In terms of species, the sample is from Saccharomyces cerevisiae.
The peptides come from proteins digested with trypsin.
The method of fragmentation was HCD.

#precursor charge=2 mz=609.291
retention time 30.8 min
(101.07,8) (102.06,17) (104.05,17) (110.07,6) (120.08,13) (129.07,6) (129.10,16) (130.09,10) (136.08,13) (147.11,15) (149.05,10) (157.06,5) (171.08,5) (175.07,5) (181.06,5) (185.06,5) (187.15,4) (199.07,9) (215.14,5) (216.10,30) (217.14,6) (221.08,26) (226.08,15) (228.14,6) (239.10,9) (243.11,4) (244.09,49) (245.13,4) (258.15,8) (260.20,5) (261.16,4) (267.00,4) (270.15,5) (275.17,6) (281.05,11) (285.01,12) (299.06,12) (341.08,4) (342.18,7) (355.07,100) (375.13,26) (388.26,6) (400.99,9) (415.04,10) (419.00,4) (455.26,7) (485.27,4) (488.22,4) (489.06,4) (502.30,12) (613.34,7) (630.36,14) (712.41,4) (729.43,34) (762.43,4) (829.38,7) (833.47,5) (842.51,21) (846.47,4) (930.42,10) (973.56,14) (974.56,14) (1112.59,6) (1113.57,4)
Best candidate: SSITYEEFNK
Reliability: 90%
Molecular formula: C54H80N12O20; Calculated monoisotopic mass: 1216.5612 Da; Intensity explained: 17%; Bond coverage: 5 of 9; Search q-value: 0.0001; Species: Saccharomyces cerevisiae; Residues the ladder does not order: Y5-F8
Fragment assignments:
102.06 imm(E)
129.10 y1-H2O
147.11 y1
120.08 imm(F)
136.08 imm(Y)
130.09 y1-NH3
930.42 y7
829.38 y6
175.07 b2
270.15 b3-H2O
157.06 b2-H2O
261.16 y2
Looks chimeric with: NEMIVQNLQK/2 at m/z 608.82, with b2 244.09, y2 275.17, b3 375.13, y3 388.26, y4 502.30, y5 630.36, y6 729.43, y7 842.51, y8 973.56